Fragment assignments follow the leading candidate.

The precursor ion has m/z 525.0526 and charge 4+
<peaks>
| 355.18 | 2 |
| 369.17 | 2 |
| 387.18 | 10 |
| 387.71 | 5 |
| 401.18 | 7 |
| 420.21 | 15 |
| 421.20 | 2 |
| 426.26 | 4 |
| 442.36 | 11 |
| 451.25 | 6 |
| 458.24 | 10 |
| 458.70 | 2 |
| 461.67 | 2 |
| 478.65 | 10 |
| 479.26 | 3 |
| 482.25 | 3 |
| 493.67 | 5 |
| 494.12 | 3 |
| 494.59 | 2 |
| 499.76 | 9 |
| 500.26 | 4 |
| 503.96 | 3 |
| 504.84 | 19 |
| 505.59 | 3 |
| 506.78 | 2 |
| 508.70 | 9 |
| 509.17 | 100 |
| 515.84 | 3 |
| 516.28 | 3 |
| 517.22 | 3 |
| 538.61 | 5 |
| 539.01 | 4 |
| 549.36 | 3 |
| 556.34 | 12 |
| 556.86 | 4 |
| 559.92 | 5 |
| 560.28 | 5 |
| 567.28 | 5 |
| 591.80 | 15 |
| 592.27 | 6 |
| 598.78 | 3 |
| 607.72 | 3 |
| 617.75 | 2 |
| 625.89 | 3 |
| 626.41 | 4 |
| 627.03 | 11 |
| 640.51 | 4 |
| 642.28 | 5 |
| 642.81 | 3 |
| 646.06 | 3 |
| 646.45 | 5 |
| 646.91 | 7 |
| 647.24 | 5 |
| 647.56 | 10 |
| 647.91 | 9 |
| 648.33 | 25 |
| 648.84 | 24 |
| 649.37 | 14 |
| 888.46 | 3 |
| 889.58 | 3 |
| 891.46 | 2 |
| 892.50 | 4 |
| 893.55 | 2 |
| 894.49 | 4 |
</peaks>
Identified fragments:
* 451.25 = y1 +K[+304.2071]
* 442.36 = y2^2 +K[+304.2071]
* 499.76 = y3^2 +D
* 556.34 = y4^2 +L
* 591.80 = y5^2 +A
* 648.84 = y6^2 +N
* 478.65 = y7^3 +H
* 420.21 = b1 +[+304.2071]-D
* 567.28 = b2 +M[+15.9949]
* 458.24 = b5^2 +PHN
* 421.20 = b1 iso1
Potential peptides: {"[+304.2071]-DM[+15.9949]PHNALDK[+304.2071]K[+304.2071]": 0.99}
Elemental formula: C73[13C]21H156N18[15N]6O26S
Theoretical neutral mass: 2096.1870 Da
Share of listed intensity explained: 25%
Backbone bonds with an ion: 9 of 9
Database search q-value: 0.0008
Species: Homo sapiens
Stretches of unproven order: none

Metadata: The sample derives from Homo sapiens. The sample: strain: Ramos; material: cells; extract: streptavidin enrichment of probe-labelled proteins (protein-directed ABPP); method: TMT multiplex, MS3, Orbitrap; multiplexed conditions: DMSO or competitors FWG-1A, FWG-1B, FWG-2A, FWG-2B (50 µM, 3 h) followed by alkyne probes FWG-3A, FWG-3B, FWG-4A, FWG-4B (10 µM, 1 h); fraction: 07. Enzymatic digestion was performed using trypsin. Tandem mass spectra were obtained by CID. Low-resolution MS/MS; allow 0.5 m/z on fragment masses.